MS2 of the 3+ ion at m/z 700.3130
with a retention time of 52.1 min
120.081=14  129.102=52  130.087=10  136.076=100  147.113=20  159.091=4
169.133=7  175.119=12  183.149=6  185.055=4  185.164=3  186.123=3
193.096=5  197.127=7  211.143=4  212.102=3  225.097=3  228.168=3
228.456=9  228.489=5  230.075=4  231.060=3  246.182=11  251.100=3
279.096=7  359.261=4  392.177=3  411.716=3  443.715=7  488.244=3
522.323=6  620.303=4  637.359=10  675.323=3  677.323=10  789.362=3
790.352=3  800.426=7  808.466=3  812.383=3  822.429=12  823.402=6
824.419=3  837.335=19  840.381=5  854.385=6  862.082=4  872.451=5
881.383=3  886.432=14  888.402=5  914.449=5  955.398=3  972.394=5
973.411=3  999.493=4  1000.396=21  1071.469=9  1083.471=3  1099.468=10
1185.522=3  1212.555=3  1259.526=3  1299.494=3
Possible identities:
- KVYNDGYDDDNYDYIVK	0.99
Elemental formula: C94H131N21O34; Monoisotopic mass: 2097.9167 Da; Share of listed intensity explained: 51%; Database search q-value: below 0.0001; From protein: Dual specificity tyrosine-phosphorylation-regulated kinase 1A (DYRK1A, Q13627); Observed mass: 2097.917 Da
Fragment matches:
136.076  Y immonium
129.102  y1-H2O
147.113  y1
246.182  y2
677.323  b6
637.359  y5
130.087  y1-NH3
800.426  y6
522.323  y4
840.381  b7
914.449  y7
211.143  b2-NH3
359.261  y3
620.303  b5
228.168  b2
392.177  internal-DYI
955.398  b8
812.383  a7
488.244  b4-NH3
1259.526  y10
1299.494  b11

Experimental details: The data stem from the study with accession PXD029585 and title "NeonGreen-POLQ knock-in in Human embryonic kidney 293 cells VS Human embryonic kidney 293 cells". Sampled organism(s): Homo sapiens. Pull-down of endogenously NeonGreen-tagged DNA polymerase theta (Polθ) from nuclear extracts of HEK-293T knock-in cells to identify its binding partners, compared with the same beads incubated in extracts of untagged parental HEK cells. The study addresses how Polθ repairs DNA double-strand breaks in mitosis and interacts with homologous recombination proteins; three independent experiments were analysed. Protein digestion was performed with trypsin. Fragmentation by HCD; spectra measured on Orbitrap Exploris 480.